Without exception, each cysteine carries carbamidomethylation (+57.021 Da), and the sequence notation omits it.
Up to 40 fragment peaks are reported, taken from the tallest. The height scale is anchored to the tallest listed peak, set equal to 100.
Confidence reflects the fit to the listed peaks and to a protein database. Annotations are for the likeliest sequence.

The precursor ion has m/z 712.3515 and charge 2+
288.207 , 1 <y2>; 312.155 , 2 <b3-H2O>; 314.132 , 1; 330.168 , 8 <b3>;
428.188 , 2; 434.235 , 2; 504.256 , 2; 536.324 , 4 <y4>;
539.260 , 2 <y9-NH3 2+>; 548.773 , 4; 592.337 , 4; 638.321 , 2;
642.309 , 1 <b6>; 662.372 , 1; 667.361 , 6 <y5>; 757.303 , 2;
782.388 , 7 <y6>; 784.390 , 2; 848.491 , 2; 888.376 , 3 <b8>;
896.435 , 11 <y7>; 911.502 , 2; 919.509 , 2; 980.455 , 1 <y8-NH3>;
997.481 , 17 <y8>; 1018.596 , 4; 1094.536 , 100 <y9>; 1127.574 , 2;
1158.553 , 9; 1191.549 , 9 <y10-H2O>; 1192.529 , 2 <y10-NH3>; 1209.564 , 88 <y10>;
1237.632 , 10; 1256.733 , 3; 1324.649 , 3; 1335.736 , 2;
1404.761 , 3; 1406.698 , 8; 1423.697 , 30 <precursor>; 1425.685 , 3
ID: TLDPTNDMTFLR (almost certain)
PTMs: none; Theoretical neutral mass: 1422.6813 Da; Precursor mass error: +5.0 ppm; Matched intensity: 80%; Observed mass: 1422.688 Da; Order not fixed by the main ion series: T1-L2, T9-F10, L11-R12

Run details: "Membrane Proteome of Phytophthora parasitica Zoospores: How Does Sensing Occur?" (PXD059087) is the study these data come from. The sample under study is from Phytophthora nicotianae. Digestion: trypsin. The instrument in this experiment was timsTOF Pro.